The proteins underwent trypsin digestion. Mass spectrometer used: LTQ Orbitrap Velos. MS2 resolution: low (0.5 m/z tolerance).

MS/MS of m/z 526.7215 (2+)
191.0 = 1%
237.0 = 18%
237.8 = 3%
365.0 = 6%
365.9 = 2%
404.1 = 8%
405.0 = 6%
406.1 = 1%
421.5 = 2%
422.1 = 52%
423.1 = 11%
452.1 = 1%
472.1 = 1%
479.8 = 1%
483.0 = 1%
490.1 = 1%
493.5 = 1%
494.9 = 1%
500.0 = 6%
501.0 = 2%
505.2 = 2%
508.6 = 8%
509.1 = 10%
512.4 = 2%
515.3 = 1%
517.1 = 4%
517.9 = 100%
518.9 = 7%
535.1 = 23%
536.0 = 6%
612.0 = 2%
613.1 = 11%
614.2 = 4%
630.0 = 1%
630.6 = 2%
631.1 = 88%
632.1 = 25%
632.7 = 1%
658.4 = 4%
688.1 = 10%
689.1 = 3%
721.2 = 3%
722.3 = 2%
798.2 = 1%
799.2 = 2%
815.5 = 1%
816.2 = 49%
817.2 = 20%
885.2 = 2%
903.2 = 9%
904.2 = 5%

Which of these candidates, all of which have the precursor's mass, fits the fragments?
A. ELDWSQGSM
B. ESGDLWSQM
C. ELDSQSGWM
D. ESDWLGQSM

It is D, ESDWLGQSM. Series b and y, matched ions: 6 for A, 3 for B, 2 for C and 10 for D.

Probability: 0.99
Marked peaks: 237.0 y2; 365.0 y3; 365.9 y3 isotope; 404.1 y4-H2O; 422.1 y4; 423.1 y4 isotope; 500.0 b4-H2O; 501.0 b4-H2O isotope; 517.1 y5-H2O; 517.9 prec-H2O²⁺; 535.1 y5; 536.0 y5 isotope; 613.1 b5-H2O; 614.2 b5-H2O isotope; 631.1 b5; 632.1 b5 isotope; 688.1 b6; 689.1 b6 isotope; 721.2 y6; 816.2 b7; 817.2 b7 isotope; 903.2 b8; 904.2 b8 isotope